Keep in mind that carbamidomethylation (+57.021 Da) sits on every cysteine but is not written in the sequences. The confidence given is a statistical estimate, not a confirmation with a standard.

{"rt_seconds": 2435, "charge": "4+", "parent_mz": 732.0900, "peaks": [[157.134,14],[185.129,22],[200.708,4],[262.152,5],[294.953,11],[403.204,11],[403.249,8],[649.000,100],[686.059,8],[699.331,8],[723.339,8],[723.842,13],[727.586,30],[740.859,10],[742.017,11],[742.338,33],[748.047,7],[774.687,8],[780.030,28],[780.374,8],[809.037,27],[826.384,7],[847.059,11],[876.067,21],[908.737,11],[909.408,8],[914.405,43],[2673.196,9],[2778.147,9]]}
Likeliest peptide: ALDSNSLENDDLSAPGREPGHFN[Deamidated]PESR (low) or ALDSNSLENDDLSAPGREPGHFNPESR as its M+1 isotope (very low) or ALDSN[Deamidated]SLENDDLSAPGREPGHFNPESR (very low) or ALDSNSLEN[Deamidated]DDLSAPGREPGHFNPESR (very low)
Protein match: Leucine-rich repeat flightless-interacting protein 1 (LRRFIP1, Q32MZ4)
Location: 763-789
Peaks accounted for (top candidate):
| m/z | ion |
|---|---|
| 157.13 | a2+ |
| 185.13 | b2+ |
| 262.15 | y2+ |
| 686.06 | y25++++ |
| 699.33 | y19+++ |
| 727.59 | precursor-H2O++++ |
| 740.86 | y13++ |
| 742.34 | y20+++ |
| 780.03 | y21+++ |
| 809.04 | y22+++ |
| 847.06 | y23+++ |
| 876.07 | y24+++ |
| 914.41 | y25+++ |

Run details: The sample derives from Homo sapiens. Digestion: trypsin. Method used for fragmentation: HCD.